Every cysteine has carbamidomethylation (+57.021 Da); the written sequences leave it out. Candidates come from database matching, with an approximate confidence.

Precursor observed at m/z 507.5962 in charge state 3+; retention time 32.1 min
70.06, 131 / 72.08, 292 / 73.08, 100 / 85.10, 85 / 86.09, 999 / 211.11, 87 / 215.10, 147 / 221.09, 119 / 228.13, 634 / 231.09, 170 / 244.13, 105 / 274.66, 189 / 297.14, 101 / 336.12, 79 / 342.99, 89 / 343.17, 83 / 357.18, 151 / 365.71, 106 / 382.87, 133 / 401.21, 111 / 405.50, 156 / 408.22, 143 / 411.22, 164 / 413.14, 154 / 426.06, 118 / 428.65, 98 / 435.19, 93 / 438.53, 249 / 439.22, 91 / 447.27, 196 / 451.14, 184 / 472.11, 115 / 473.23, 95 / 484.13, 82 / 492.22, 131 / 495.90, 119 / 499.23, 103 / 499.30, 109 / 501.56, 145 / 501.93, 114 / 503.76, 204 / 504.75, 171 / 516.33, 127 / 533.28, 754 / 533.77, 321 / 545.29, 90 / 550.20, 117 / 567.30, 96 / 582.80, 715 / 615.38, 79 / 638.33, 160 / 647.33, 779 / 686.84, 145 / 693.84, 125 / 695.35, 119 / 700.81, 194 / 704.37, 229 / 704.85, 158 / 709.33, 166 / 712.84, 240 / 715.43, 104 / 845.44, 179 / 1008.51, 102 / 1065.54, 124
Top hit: LNEVGYDDVGGVRK (prob. 99%)
Molecular formula: C65H105N19O23
Matched intensity: 50%
Bonds covered: 8 of 13
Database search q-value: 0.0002
Neutral mass: 1519.767 Da
Explained peaks:
86.09	Imm-L/I
647.33	y12++
533.28	y10++
582.80	y11++
228.13	b2
72.08	Imm-V
451.14	internal GYDD
845.44	y8
638.33	y12-H2O++
357.18	b3
516.33	y5
1065.54	y10
695.35	y13-H2O++
501.93	p-NH3+++
499.30	y5-NH3
365.71	y7++
1008.51	y9
435.19	internal VGYD
439.22	b4-NH3
211.11	b2-NH3
615.38	y6
336.12	internal GYD

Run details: Organism: Morus alba. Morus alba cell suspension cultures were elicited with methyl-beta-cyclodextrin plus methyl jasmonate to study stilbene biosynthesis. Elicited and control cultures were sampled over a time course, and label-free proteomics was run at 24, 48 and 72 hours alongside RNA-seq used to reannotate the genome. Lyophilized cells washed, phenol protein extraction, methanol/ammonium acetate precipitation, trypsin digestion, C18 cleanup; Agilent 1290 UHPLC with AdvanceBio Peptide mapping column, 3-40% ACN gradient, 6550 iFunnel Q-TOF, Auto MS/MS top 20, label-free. Sample conditions: material: suspension culture cells; extract: total protein, phenol extraction, tryptic digest; time: 24 h. The proteins underwent trypsin digestion. The fragmentation method was CID, and the measurements were made on 6550 iFunnel Q-TOF LC/MS.